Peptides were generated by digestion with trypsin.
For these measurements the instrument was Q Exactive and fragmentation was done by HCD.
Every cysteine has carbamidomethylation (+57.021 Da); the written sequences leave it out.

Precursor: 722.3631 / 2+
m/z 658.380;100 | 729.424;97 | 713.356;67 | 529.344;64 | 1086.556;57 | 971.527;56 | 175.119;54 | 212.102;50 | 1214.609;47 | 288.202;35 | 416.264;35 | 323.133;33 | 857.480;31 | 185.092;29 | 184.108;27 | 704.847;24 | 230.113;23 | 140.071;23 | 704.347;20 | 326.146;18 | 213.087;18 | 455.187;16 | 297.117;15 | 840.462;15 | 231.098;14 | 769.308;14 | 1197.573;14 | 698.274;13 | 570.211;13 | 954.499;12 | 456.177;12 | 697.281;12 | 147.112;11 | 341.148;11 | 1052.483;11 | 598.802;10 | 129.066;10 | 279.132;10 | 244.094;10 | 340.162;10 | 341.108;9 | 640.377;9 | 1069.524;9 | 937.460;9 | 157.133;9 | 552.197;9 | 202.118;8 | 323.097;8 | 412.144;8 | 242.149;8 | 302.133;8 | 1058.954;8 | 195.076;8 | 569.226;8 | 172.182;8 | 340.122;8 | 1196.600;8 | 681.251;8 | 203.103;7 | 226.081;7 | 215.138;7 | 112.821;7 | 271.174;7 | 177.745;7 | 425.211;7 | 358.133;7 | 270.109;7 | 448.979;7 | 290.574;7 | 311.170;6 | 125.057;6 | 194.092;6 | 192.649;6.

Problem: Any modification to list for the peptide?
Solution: No, none.

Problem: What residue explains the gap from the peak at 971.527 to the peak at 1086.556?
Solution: The difference is 115.029, which corresponds to aspartate (D), residue mass 115.027.

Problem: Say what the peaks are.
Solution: y1 = 175.119, y2 = 288.202, y3 = 416.264, y4 = 529.344, y5 = 658.380, y6 = 729.424, y7 = 857.480, y8 = 971.527, y9 = 1086.556, y10 = 1214.609, b2 = 230.113, y2-NH3 = 271.174, y5-H2O = 640.377, y7-NH3 = 840.462, y8-NH3 = 954.499, y9-NH3 = 1069.524, y10-H2O = 1196.600, y10-NH3 = 1197.573, y10-H2O^2 = 598.802, b2-H2O = 212.102, b2-NH3 = 213.087, b3-H2O = 340.162, b3-NH3 = 341.148, b4-H2O = 455.187, b4-NH3 = 456.177, b5-H2O = 569.226, b5-NH3 = 570.211, b6-H2O = 697.281, b6-NH3 = 698.274, b7-NH3 = 769.308, a2 = 202.118, prec-H2O^2 = 713.356, LQ internal = 242.149, QD internal = 244.094, QDN internal = 358.133

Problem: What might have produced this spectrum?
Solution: QTQDNQAELQIR (99%)

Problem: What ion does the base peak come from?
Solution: The ion observed at m/z 658.380 is y5. It represents the last 5 residues (ELQIR), charge 1+.

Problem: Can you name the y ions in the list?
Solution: y1, y2, y3, y4, y5, y6, y7, y8, y9 and y10.